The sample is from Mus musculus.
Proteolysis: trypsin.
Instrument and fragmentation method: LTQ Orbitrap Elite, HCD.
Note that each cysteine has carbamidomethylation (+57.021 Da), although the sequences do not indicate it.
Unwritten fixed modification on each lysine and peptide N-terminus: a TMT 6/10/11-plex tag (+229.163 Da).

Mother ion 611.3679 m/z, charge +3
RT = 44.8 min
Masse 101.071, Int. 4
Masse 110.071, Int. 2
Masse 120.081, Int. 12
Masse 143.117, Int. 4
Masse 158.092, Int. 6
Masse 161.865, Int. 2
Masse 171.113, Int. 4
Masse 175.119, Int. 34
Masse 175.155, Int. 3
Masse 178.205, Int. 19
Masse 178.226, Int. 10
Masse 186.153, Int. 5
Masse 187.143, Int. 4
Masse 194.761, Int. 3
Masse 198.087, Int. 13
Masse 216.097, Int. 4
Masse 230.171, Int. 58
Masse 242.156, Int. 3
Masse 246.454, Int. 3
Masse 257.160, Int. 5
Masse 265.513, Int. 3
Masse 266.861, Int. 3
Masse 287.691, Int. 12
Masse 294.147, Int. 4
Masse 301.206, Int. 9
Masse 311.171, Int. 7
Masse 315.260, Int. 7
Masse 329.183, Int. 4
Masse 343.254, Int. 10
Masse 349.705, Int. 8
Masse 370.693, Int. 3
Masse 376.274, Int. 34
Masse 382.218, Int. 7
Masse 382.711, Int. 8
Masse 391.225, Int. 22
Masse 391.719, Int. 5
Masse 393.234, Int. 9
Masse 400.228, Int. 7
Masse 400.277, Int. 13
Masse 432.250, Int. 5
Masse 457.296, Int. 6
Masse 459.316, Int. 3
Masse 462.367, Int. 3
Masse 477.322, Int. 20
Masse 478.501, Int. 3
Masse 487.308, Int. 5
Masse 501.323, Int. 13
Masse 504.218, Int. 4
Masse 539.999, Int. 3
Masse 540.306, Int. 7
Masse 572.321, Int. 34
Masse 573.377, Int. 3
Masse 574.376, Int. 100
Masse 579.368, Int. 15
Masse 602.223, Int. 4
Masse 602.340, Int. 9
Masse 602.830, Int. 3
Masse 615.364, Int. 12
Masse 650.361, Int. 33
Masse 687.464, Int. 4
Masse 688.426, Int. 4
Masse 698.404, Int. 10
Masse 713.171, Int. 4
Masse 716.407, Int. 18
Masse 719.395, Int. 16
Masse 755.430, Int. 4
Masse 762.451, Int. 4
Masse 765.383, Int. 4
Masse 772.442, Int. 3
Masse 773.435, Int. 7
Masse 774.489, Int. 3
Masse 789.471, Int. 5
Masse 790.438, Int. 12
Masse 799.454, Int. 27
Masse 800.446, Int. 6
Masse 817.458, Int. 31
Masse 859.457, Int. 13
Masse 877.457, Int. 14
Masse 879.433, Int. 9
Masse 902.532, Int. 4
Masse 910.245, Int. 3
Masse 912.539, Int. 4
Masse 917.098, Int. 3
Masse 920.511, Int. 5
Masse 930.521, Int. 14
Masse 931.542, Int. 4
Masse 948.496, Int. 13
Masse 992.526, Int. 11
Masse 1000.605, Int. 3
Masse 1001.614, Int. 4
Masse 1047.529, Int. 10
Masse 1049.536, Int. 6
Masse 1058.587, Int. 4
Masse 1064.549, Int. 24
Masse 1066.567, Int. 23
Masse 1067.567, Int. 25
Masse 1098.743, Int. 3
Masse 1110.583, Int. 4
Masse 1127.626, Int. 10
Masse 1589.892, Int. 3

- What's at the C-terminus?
  Lysine, written K.

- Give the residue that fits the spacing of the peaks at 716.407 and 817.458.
  The spacing comes out at 101.051. That corresponds to threonine (T), residue mass 101.048.

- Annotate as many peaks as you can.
  376.274  y1
477.322  y2
574.376  y3
287.691  y3^2+
687.464  y4
774.489  y5
301.206  b1
400.277  b2
501.323  b3
615.364  b4
716.407  b5
817.458  b6
1058.587  b8
459.316  y2-H2O
698.404  b5-H2O
799.454  b6-H2O
912.539  b7-H2O
1127.626  b9-H2O
311.171  internal-LQS-H2O
329.183  internal-LQS
101.071  imm Q
230.171  intact tag

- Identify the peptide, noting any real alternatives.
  {"AVTNTTLQSIPTK": "very high, 99%"}
Probably co-isolated: LNDFASAVR (2+, m/z 611.34): y1 175.119, b2 457.296, b3 572.321, y6 650.361, b4 719.395, y7 765.383, b6 877.457, y8 879.433, b7 948.496